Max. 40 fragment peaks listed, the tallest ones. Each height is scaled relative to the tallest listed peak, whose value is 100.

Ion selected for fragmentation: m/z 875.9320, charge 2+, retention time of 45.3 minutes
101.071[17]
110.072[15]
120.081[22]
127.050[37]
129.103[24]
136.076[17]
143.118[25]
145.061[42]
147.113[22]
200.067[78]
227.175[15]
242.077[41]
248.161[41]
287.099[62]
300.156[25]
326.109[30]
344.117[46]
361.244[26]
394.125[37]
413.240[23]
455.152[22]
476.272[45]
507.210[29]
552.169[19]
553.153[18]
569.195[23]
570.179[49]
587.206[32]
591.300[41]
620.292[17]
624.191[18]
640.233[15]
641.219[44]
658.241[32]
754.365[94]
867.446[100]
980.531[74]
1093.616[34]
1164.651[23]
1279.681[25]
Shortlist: {"D(cam)NGQDALIIYDDLTK": "toss-up", "(cam)-DNGQDALIIYDDLTK": "long shot"}
Localization is not certain.
Matched peaks for the first candidate:
- imm(Q), 101.071
- y(1)-H2O, 129.103
- imm(Y), 136.076
- a(1), 145.061
- y(1), 147.113
- LI internal, 227.175
- y(2), 248.161
- b(2), 287.099
- DAL internal, 300.156
- b(3)-H2O, 326.109
- b(3), 344.117
- y(3), 361.244
- YDD internal, 394.125
- DALI internal, 413.240
- b(4)-NH3, 455.152
- y(4), 476.272
- IYDD internal, 507.210
- b(5)-H2O, 569.195
- b(5)-NH3, 570.179
- b(5), 587.206
- y(5), 591.300
- b(6)-H2O, 640.233
- b(6)-NH3, 641.219
- b(6), 658.241
- y(6), 754.365
- y(7), 867.446
- y(8), 980.531
- y(9), 1093.616
- y(10), 1164.651
- y(11), 1279.681

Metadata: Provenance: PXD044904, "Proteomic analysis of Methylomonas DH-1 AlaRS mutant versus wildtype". The sample was sourced from Methylomonas sp. Cell lysate proteins (100 µg) in TEAB reduced with DTT, alkylated with IAA, trypsin-digested, desalted on Oasis HLB; nanoLC on PepMap C18 50 cm, 130 min gradient; Q Exactive Plus positive mode, data-dependent top 12. Sample details: strain: DH-1; material: cells; medium: nitrate mineral salts medium with 20% methane. Proteolysis was carried out with trypsin. Fragmentation was carried out by HCD, with Q Exactive Plus as the instrument.